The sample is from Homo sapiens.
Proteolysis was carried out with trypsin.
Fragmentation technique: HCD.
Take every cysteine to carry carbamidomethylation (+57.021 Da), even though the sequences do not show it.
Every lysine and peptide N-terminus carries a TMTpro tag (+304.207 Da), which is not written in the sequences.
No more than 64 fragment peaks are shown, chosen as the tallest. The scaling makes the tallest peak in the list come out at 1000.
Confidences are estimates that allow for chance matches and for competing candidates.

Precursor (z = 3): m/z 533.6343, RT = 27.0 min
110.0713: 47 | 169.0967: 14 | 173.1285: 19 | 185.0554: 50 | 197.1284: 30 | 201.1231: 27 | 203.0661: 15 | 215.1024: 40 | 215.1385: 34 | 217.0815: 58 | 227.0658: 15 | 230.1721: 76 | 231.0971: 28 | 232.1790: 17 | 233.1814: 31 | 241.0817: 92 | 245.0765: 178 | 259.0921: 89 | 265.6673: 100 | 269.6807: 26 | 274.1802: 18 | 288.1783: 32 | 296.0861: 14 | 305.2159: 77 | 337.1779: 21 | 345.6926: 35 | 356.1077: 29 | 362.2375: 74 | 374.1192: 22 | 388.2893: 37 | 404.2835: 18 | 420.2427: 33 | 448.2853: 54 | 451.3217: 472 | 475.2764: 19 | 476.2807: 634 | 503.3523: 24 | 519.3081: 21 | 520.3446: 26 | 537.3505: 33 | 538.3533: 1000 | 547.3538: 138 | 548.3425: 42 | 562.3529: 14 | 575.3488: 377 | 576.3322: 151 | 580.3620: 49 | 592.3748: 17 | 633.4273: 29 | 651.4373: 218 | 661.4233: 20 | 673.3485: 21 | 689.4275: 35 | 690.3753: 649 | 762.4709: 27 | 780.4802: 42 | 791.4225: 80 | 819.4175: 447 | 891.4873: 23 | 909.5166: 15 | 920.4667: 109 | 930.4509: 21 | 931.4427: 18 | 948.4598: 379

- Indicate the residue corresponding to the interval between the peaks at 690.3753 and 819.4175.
  The observed gap, 129.0422, agrees with the residue mass of glutamate (E), 129.0426.

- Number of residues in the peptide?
  Length: 9 residues.

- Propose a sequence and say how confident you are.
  {"GNVDEELSK": 0.99}

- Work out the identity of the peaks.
    173.13 int LS-CO
  201.12 int LS
  215.10 int VD
  217.08 int DE-CO
  227.07 int DE-H2O
  231.10 int EE-CO
  241.08 int EE-H2O
  245.08 int DE
  259.09 int EE
  269.68 y_2 2+
  305.22 cleaved tag
  356.11 int DEE-H2O
  362.24 b_1
  374.12 int DEE
  448.29 a_2
  451.32 y_1
  476.28 b_2
  520.34 y_2-H2O
  538.35 y_2
  547.35 a_3
  575.35 b_3
  633.43 y_3-H2O
  651.44 y_3
  673.35 b_4-NH3
  690.38 b_4
  762.47 y_4-H2O
  780.48 y_4
  791.42 a_5
  819.42 b_5
  909.52 y_5
  920.47 a_6
  930.45 b_6-H2O
  931.44 b_6-NH3
  948.46 b_6

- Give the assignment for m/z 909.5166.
  m/z 909.5166 is due to y_5, that is, the last 5 residues (EELSK), charge 1+.

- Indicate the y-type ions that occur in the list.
  y1, y2, y3, y4 and y5.